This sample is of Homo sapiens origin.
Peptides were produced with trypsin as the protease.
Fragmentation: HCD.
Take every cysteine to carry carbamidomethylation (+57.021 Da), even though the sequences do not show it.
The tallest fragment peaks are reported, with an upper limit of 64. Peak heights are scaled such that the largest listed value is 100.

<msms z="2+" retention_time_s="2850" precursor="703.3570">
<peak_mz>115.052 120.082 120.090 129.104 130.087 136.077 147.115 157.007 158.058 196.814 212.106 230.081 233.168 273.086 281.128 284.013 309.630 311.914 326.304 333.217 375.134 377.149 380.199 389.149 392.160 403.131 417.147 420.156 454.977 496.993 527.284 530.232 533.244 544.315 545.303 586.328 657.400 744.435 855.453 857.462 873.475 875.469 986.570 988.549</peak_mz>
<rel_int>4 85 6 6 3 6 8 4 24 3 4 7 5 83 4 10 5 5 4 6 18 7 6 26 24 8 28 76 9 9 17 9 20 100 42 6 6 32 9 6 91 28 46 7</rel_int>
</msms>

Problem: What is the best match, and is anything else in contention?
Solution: [+43.0058]-NDFIESLPNSVK - 99%

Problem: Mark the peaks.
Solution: 544.32 y5, 873.48 y8, 120.08 imm(F), 273.09 b2, 420.16 b3, 986.57 y9, 744.44 y7, 392.16 a3, 158.06 b1, 533.24 b4, 527.28 y5-NH3, 147.12 y1, 403.13 b3-NH3, 333.22 y3, 129.10 y1-H2O, 657.40 y6, 212.11 PN internal, 130.09 y1-NH3

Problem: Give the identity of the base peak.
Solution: m/z 544.315 represents y5, namely the last 5 residues (PNSVK), charge 1+.

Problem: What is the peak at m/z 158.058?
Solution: The peak at m/z 158.058 is b1: the first residue (N), charge 1+.